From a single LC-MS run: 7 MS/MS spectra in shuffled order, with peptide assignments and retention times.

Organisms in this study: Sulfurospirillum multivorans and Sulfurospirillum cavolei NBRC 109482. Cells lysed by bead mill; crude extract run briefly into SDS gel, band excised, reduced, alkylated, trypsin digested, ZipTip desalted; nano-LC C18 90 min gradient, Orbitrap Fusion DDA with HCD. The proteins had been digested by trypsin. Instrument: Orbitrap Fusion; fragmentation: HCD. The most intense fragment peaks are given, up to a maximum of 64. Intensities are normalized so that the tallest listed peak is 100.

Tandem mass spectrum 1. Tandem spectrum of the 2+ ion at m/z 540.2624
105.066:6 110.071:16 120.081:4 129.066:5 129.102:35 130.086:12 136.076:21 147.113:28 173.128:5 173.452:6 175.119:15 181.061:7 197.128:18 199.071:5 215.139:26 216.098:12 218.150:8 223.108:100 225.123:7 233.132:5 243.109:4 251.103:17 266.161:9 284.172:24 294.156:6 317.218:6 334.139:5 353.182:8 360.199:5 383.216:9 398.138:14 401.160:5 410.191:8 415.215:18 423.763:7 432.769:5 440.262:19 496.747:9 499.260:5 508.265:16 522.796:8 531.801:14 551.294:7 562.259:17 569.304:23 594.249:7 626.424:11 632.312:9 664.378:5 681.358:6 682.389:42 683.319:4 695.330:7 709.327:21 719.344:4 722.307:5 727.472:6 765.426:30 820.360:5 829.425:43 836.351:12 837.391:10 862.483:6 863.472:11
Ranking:
- SYM[Oxidation]LEGVHK: confident
Assignments:
105.066 6 ?
110.071 16 Imm-H
120.081 4 ?
129.066 5 ?
129.102 35 y(1)-H2O+
130.086 12 y(1)-NH3+
136.076 21 Imm-Y
147.113 28 y(1)+
173.128 5 ?
173.452 6 ?
175.119 15 ?
181.061 7 ?
197.128 18 ?
199.071 5 ?
215.139 26 ?
216.098 12 ?
218.150 8 ?
223.108 100 a(2)+
225.123 7 ?
233.132 5 ?
243.109 4 ?
251.103 17 b(2)+
266.161 9 y(2)-H2O+
284.172 24 y(2)+
294.156 6 int GVH
317.218 6 ?
334.139 5 b(3)-CH4SO+
353.182 8 ?
360.199 5 ?
383.216 9 y(7)-CH4SO++
398.138 14 b(3)+
401.160 5 ?
410.191 8 ?
415.215 18 y(7)++
423.763 7 ?
432.769 5 ?
440.262 19 y(4)+
496.747 9 y(8)++
499.260 5 ?
508.265 16 p-CH4SO++
522.796 8 ?
531.801 14 ?
551.294 7 y(5)-H2O+
562.259 17 ?
569.304 23 y(5)+
594.249 7 ?
626.424 11 ?
632.312 9 ?
664.378 5 y(6)-H2O+
681.358 6 ?
682.389 42 y(6)+
683.319 4 ?
695.330 7 ?
709.327 21 ?
719.344 4 ?
722.307 5 ?
727.472 6 ?
765.426 30 y(7)-CH4SO+
820.360 5 ?
829.425 43 y(7)+
836.351 12 ?
837.391 10 ?
862.483 6 ?
863.472 11 ?
Eluted at 22.8 min

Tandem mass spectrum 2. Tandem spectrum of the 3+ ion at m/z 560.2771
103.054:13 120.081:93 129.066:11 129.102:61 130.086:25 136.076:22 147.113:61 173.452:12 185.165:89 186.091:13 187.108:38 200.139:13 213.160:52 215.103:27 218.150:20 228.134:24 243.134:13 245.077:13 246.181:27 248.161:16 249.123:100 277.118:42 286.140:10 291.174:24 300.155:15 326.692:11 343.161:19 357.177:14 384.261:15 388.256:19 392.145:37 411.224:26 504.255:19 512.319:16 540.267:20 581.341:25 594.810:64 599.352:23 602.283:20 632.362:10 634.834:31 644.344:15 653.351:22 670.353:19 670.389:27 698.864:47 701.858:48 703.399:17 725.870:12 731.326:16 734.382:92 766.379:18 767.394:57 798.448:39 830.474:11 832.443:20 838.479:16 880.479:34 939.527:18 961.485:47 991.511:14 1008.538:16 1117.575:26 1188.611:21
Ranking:
- FEDVAGVEEAKEEVK: confident
Assignments:
103.054 13 ?
120.081 93 Imm-F
129.066 11 ?
129.102 61 y(1)-H2O+
130.086 25 y(1)-NH3+
136.076 22 ?
147.113 61 y(1)+
173.452 12 ?
185.165 89 ?
186.091 13 ?
187.108 38 ?
200.139 13 ?
213.160 52 ?
215.103 27 ?
218.150 20 ?
228.134 24 int VAG
243.134 13 ?
245.077 13 ?
246.181 27 y(2)+
248.161 16 ?
249.123 100 a(2)+
277.118 42 b(2)+
286.140 10 int DVA
291.174 24 ?
300.155 15 ?
326.692 11 ?
343.161 19 int DVAG
357.177 14 int AGVE
384.261 15 ?
388.256 19 ?
392.145 37 b(3)+
411.224 26 ?
504.255 19 ?
512.319 16 ?
540.267 20 ?
581.341 25 ?
594.810 64 y(11)++
599.352 23 ?
602.283 20 ?
632.362 10 y(5)+
634.834 31 ?
644.344 15 y(12)++
653.351 22 ?
670.353 19 ?
670.389 27 ?
698.864 47 ?
701.858 48 y(13)++
703.399 17 y(6)+
725.870 12 ?
731.326 16 ?
734.382 92 ?
766.379 18 y(14)++
767.394 57 ?
798.448 39 ?
830.474 11 ?
832.443 20 y(7)+
838.479 16 ?
880.479 34 ?
939.527 18 ?
961.485 47 y(8)+
991.511 14 ?
1008.538 16 ?
1117.575 26 y(10)+
1188.611 21 y(11)+
Eluted at 38.7 min

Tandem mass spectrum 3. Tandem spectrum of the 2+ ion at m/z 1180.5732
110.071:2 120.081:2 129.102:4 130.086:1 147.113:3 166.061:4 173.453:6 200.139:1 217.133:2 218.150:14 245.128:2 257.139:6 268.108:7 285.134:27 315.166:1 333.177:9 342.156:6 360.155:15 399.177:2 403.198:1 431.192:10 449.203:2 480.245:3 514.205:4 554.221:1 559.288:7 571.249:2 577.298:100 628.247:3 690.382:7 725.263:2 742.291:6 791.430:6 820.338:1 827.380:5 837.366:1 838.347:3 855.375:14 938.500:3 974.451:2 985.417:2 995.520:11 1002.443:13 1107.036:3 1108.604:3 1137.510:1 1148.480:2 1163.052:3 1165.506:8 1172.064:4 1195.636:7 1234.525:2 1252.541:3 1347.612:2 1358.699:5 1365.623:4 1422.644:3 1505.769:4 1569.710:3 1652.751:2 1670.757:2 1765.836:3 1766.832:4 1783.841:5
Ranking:
- FHGGDNNLFYSLGFTIPFDAK: confident
Assignments:
110.071 2 Imm-H
120.081 2 Imm-F
129.102 4 y(1)-H2O+
130.086 1 y(1)-NH3+
147.113 3 y(1)+
166.061 4 ?
173.453 6 ?
200.139 1 y(2)-H2O+
217.133 2 int PF-CO
218.150 14 y(2)+
245.128 2 int PF
257.139 6 a(2)+
268.108 7 ?
285.134 27 b(2)+
315.166 1 y(3)-H2O+
333.177 9 y(3)+
342.156 6 b(3)+
360.155 15 int PFD
399.177 2 b(4)+
403.198 1 ?
431.192 10 int PFDA
449.203 2 ?
480.245 3 y(4)+
514.205 4 b(5)+
554.221 1 ?
559.288 7 y(5)-H2O+
571.249 2 ?
577.298 100 y(5)+
628.247 3 b(6)+
690.382 7 y(6)+
725.263 2 b(7)-NH3+
742.291 6 b(7)+
791.430 6 y(7)+
820.338 1 ?
827.380 5 a(8)+
837.366 1 b(8)-H2O+
838.347 3 b(8)-NH3+
855.375 14 b(8)+
938.500 3 y(8)+
974.451 2 a(9)+
985.417 2 b(9)-NH3+
995.520 11 y(9)+
1002.443 13 b(9)+
1107.036 3 y(20)++
1108.604 3 y(10)+
1137.510 1 a(10)+
1148.480 2 b(10)-NH3+
1163.052 3 ?
1165.506 8 b(10)+
1172.064 4 p-NH3++
1195.636 7 y(11)+
1234.525 2 b(11)-H2O+
1252.541 3 b(11)+
1347.612 2 b(12)-H2O+
1358.699 5 y(12)+
1365.623 4 b(12)+
1422.644 3 b(13)+
1505.769 4 y(13)+
1569.710 3 b(14)+
1652.751 2 b(15)-H2O+
1670.757 2 b(15)+
1765.836 3 b(16)-H2O+
1766.832 4 b(16)-NH3+
1783.841 5 b(16)+
Eluted at 86.5 min

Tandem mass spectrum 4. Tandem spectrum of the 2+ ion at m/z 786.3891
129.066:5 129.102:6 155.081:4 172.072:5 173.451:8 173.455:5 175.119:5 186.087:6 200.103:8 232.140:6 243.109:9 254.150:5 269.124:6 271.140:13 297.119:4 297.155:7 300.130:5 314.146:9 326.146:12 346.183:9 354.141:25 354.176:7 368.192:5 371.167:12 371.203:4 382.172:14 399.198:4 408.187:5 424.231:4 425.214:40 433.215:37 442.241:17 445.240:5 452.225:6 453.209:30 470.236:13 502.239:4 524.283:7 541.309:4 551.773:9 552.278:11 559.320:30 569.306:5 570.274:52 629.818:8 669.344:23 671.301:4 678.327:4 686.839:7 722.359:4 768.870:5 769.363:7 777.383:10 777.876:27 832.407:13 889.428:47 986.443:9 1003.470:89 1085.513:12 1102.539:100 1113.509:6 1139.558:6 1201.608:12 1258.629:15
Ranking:
- AGANGVVNGYVHSNGR: confident
Assignments:
129.066 5 b(2)+
129.102 6 ?
155.081 4 ?
172.072 5 int NG
173.451 8 ?
173.455 5 ?
175.119 5 y(1)+
186.087 6 int AN
200.103 8 b(3)+
232.140 6 y(2)+
243.109 9 int GAN
254.150 5 ?
269.124 6 ?
271.140 13 int NGV
297.119 4 b(4)-NH3+
297.155 7 ?
300.130 5 int GANG
314.146 9 b(4)+
326.146 12 ?
346.183 9 y(3)+
354.141 25 b(5)-NH3+
354.176 7 ?
368.192 5 ?
371.167 12 b(5)+
371.203 4 ?
382.172 14 ?
399.198 4 ?
408.187 5 ?
424.231 4 ?
425.214 40 ?
433.215 37 y(4)+
442.241 17 a(6)+
445.240 5 ?
452.225 6 b(6)-H2O+
453.209 30 b(6)-NH3+
470.236 13 b(6)+
502.239 4 y(9)++
524.283 7 ?
541.309 4 a(7)+
551.773 9 y(10)++
552.278 11 b(7)-NH3+
559.320 30 ?
569.306 5 b(7)+
570.274 52 y(5)+
629.818 8 y(12)++
669.344 23 y(6)+
671.301 4 ?
678.327 4 y(13)-NH3++
686.839 7 y(13)++
722.359 4 y(14)++
768.870 5 ?
769.363 7 ?
777.383 10 p-H2O++
777.876 27 p-NH3++
832.407 13 y(7)+
889.428 47 y(8)+
986.443 9 y(9)-NH3+
1003.470 89 y(9)+
1085.513 12 y(10)-NH3+
1102.539 100 y(10)+
1113.509 6 ?
1139.558 6 b(12)+
1201.608 12 y(11)+
1258.629 15 y(12)+
Eluted at 28.3 min

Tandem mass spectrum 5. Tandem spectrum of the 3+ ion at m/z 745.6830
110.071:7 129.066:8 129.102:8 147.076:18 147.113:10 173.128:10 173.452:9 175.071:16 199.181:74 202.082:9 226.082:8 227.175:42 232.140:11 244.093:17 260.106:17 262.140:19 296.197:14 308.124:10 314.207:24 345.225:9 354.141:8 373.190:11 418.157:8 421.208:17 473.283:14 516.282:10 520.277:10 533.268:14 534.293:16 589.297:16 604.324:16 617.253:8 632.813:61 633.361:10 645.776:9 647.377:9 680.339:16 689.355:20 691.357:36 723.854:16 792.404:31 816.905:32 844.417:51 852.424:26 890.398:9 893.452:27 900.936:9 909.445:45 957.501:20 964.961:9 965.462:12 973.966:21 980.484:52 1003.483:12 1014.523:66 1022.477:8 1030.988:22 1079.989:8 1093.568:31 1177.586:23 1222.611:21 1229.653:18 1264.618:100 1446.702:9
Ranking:
- SSNENASVSHELSTTSMQIGR: confident
Assignments:
110.071 7 Imm-H
129.066 8 ?
129.102 8 ?
147.076 18 a(2)+
147.113 10 ?
173.128 10 ?
173.452 9 ?
175.071 16 b(2)+
199.181 74 ?
202.082 9 ?
226.082 8 ?
227.175 42 ?
232.140 11 y(2)+
244.093 17 ?
260.106 17 ?
262.140 19 ?
296.197 14 ?
308.124 10 ?
314.207 24 ?
345.225 9 y(3)+
354.141 8 int SHE
373.190 11 ?
418.157 8 b(4)+
421.208 17 ?
473.283 14 y(4)+
516.282 10 ?
520.277 10 ?
533.268 14 ?
534.293 16 ?
589.297 16 ?
604.324 16 y(5)+
617.253 8 ?
632.813 61 ?
633.361 10 ?
645.776 9 ?
647.377 9 ?
680.339 16 y(12)++
689.355 20 ?
691.357 36 y(6)+
723.854 16 y(13)++
792.404 31 y(7)+
816.905 32 y(15)++
844.417 51 ?
852.424 26 y(16)++
890.398 9 ?
893.452 27 y(8)+
900.936 9 y(17)-NH3++
909.445 45 y(17)++
957.501 20 ?
964.961 9 y(18)-H2O++
965.462 12 y(18)-NH3++
973.966 21 y(18)++
980.484 52 y(9)+
1003.483 12 ?
1014.523 66 ?
1022.477 8 y(19)-NH3++
1030.988 22 y(19)++
1079.989 8 ?
1093.568 31 y(10)+
1177.586 23 ?
1222.611 21 y(11)+
1229.653 18 ?
1264.618 100 ?
1446.702 9 y(13)+
Probably mixed in: MQLLIENNQNSGK, 2+, precursor 744.88. Ions: 147.113 -> y(1)+, 260.106 -> b(2)+, 373.190 -> b(3)+, 533.268 -> y(5)+, 890.398 -> y(8)+, 1003.483 -> y(9)+, 1229.653 -> y(11)+
Eluted at 40.5 min

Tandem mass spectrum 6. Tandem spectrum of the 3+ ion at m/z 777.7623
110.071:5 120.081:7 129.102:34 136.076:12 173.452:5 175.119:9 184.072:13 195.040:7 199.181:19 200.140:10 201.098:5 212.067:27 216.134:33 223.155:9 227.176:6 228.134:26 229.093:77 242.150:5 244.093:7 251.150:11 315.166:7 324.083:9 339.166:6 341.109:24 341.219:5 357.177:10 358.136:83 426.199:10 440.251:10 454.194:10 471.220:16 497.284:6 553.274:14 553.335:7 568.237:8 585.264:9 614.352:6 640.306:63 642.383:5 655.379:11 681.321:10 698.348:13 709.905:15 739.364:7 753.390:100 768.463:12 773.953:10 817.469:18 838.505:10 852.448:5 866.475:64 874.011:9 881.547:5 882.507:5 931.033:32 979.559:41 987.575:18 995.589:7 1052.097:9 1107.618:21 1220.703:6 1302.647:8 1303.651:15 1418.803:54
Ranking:
- NNEINISKPTLQLIISNYTR: confident
Assignments:
110.071 5 ?
120.081 7 ?
129.102 34 ?
136.076 12 Imm-Y
173.452 5 ?
175.119 9 y(1)+
184.072 13 ?
195.040 7 ?
199.181 19 int LI-CO
200.140 10 int IN-CO
201.098 5 a(2)+
212.067 27 b(2)-NH3+
216.134 33 int SK
223.155 9 ?
227.176 6 int LI
228.134 26 int IN
229.093 77 b(2)+
242.150 5 int LQ
244.093 7 int NE
251.150 11 ?
315.166 7 int NIS
324.083 9 ?
339.166 6 int NEI-H2O
341.109 24 b(3)-NH3+
341.219 5 int INI
357.177 10 int NEI
358.136 83 b(3)+
426.199 10 ?
440.251 10 int PTLQ
454.194 10 b(4)-NH3+
471.220 16 b(4)+
497.284 6 ?
553.274 14 y(4)+
553.335 7 int PTLQL
568.237 8 b(5)-NH3+
585.264 9 b(5)+
614.352 6 ?
640.306 63 y(5)+
642.383 5 ?
655.379 11 ?
681.321 10 b(6)-NH3+
698.348 13 b(6)+
709.905 15 y(12)++
739.364 7 ?
753.390 100 y(6)+
768.463 12 ?
773.953 10 y(13)++
817.469 18 y(14)++
838.505 10 ?
852.448 5 ?
866.475 64 y(7)+
874.011 9 y(15)++
881.547 5 ?
882.507 5 ?
931.033 32 y(16)++
979.559 41 y(8)+
987.575 18 y(17)++
995.589 7 ?
1052.097 9 y(18)++
1107.618 21 y(9)+
1220.703 6 y(10)+
1302.647 8 ?
1303.651 15 ?
1418.803 54 y(12)+
Eluted at 69.4 min

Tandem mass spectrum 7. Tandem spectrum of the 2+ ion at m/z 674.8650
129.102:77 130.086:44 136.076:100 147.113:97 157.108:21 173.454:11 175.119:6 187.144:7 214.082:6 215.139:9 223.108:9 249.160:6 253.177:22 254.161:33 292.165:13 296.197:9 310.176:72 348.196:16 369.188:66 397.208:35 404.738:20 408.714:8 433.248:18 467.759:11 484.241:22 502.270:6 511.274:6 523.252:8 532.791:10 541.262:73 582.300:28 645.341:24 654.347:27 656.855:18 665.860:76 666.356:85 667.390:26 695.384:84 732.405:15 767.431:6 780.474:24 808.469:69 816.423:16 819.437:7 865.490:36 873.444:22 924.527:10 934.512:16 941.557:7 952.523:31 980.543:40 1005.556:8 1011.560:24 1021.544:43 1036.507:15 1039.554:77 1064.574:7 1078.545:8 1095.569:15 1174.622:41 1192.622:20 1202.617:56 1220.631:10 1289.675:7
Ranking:
- RPDVNIIGSSYK: confident
Assignments:
129.102 77 y(1)-H2O+
130.086 44 y(1)-NH3+
136.076 100 Imm-Y
147.113 97 y(1)+
157.108 21 ?
173.454 11 ?
175.119 6 ?
187.144 7 ?
214.082 6 ?
215.139 9 ?
223.108 9 ?
249.160 6 ?
253.177 22 ?
254.161 33 b(2)+
292.165 13 y(2)-H2O+
296.197 9 ?
310.176 72 y(2)+
348.196 16 b(6)++
369.188 66 b(3)+
397.208 35 y(3)+
404.738 20 b(7)++
408.714 8 ?
433.248 18 b(8)++
467.759 11 b(9)-H2O++
484.241 22 y(4)+
502.270 6 ?
511.274 6 b(10)-H2O++
523.252 8 y(5)-H2O+
532.791 10 ?
541.262 73 y(5)+
582.300 28 b(5)+
645.341 24 ?
654.347 27 y(6)+
656.855 18 ?
665.860 76 p-H2O++
666.356 85 p-NH3++
667.390 26 a(6)+
695.384 84 b(6)+
732.405 15 ?
767.431 6 y(7)+
780.474 24 a(7)+
808.469 69 b(7)+
816.423 16 ?
819.437 7 ?
865.490 36 b(8)+
873.444 22 ?
924.527 10 a(9)+
934.512 16 b(9)-H2O+
941.557 7 ?
952.523 31 b(9)+
980.543 40 y(9)+
1005.556 8 ?
1011.560 24 a(10)+
1021.544 43 b(10)-H2O+
1036.507 15 ?
1039.554 77 b(10)+
1064.574 7 ?
1078.545 8 y(10)-NH3+
1095.569 15 y(10)+
1174.622 41 y(11)-H2O+
1192.622 20 y(11)+
1202.617 56 b(11)+
1220.631 10 ?
1289.675 7 ?
Eluted at 35.3 min